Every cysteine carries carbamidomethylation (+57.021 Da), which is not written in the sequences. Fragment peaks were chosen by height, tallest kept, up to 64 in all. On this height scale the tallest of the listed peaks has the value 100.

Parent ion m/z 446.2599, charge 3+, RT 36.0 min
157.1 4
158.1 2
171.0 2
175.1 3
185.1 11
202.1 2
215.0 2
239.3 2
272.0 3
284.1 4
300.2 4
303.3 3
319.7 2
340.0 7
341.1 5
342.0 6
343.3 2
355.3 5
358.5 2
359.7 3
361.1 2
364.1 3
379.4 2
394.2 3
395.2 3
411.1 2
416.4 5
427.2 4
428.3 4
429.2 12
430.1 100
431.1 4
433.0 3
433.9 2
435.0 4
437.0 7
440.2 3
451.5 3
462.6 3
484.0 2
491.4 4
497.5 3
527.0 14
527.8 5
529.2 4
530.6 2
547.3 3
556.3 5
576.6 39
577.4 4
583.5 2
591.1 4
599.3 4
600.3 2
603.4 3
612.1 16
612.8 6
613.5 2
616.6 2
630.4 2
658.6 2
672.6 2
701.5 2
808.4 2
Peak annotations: 175.1 -> y1, 303.3 -> y2, 527.0 -> y9 2+, 576.6 -> y10 2+, 612.1 -> y11 2+, 185.1 -> b2, 284.1 -> b3, 355.3 -> b4
Best hit: LAVALETYATKR at M+1
Probability correct: 0.90
Lower-ranked matches: IGAHVGTGDILVGK [0.05]
Another sequence also explains some of the peaks.
PTMs: none; Molecular formula: C60H102N16O18; Calculated monoisotopic mass: 1334.7558 Da; Intensity explained: 25%; Bond coverage: 6 of 11; Observed mass: 1335.758 Da (M+1 peak)

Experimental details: The origin of the sample is Cutibacterium granulosum DSM 20700. The proteins underwent trypsin digestion. The measurements used Orbitrap Fusion Lumos as the mass spectrometer and CID for fragmentation. Fragment tolerance: 0.5 m/z.